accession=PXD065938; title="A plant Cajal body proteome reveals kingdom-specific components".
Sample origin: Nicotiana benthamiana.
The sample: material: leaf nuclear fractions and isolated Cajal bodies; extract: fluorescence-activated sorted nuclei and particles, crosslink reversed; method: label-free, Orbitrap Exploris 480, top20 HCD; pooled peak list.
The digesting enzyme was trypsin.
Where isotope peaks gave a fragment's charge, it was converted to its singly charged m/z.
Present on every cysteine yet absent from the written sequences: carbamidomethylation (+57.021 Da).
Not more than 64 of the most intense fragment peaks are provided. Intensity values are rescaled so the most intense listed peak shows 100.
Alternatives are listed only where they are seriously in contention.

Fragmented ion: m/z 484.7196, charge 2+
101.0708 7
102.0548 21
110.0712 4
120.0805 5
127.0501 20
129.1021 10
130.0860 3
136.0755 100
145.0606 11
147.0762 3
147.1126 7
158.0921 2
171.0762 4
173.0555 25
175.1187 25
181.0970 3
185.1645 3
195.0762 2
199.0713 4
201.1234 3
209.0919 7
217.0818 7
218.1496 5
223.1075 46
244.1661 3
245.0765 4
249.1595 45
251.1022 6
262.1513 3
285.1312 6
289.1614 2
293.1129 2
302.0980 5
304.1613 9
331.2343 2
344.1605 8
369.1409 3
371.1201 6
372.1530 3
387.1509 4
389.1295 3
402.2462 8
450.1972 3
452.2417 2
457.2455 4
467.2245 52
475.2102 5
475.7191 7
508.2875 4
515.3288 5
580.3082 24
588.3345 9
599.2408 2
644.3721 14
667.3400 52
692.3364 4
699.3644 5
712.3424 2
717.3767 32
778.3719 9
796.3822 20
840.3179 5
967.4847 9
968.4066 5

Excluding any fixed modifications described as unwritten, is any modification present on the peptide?
None.

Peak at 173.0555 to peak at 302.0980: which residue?
That is a gap of 129.0425, so it matches glutamate (E) (residue mass 129.0426).

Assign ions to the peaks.
y1 +R at 175.1187, y2 +E at 304.1613, y3 +Y at 467.2245, y4 +I at 580.3082, y5 +S at 667.3400, y6 +E at 796.3822, b2 +GD at 173.0555, b3 +E at 302.0980, b4 +S at 389.1295, y1-NH3 at 158.0921, y3-NH3 at 450.1972, y6-H2O at 778.3719, b4-H2O at 371.1201, a2 at 145.0606, precursor-H2O++ at 475.7191, internal-ES-H2O at 199.0713, internal-SI at 201.1234, internal-ES at 217.0818, internal-DE at 245.0765, internal-YE at 293.1129, E immonium at 102.0548, Y immonium at 136.0755

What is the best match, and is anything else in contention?
GDESIYER
Confidence: 99%
Runners-up: -

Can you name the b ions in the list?
b2, b3 and b4.

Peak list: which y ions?
y1, y2, y3, y4, y5 and y6.

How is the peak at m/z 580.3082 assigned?
m/z 580.3082 is assigned as y4, that is, the last 4 residues (IYER), charge 1+.